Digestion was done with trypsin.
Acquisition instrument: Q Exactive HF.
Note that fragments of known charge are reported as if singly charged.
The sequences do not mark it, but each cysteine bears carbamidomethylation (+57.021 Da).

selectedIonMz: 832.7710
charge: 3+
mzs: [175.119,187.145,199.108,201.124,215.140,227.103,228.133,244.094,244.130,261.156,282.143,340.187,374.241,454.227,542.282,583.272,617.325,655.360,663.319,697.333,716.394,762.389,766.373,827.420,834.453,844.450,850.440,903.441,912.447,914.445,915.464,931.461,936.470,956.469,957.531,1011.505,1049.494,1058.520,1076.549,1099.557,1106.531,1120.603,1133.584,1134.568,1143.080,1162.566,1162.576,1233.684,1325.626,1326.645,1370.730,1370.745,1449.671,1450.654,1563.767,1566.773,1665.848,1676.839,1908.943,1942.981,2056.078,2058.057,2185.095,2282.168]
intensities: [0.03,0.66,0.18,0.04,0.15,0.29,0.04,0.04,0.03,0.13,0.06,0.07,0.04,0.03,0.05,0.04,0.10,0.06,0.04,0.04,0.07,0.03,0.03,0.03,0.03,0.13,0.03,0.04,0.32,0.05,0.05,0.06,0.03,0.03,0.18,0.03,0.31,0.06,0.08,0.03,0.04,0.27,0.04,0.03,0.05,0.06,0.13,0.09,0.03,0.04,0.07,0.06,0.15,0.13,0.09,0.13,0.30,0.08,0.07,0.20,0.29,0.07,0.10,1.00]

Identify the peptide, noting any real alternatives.
TIPEINESLEHLYLQVNEINK (prob. 0.99)

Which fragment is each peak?
187.145 a2, 199.108 PE-CO internal, 201.124 SL internal, 215.140 b2, 227.103 PE internal, 228.133 IN internal, 244.094 NE internal, 244.130 y2-NH3, 261.156 y2, 340.187 IPE internal, 374.241 y3, 454.227 PEIN internal, 583.272 PEINE internal, 617.325 y5, 716.394 y6, 827.420 y7-NH3, 844.450 y7, 850.440 y14^2+, 957.531 y8, 1120.603 y9, 1233.684 y10, 1370.745 y11, 1942.981 y16, 2056.078 y17, 2185.095 y18, 2282.168 y19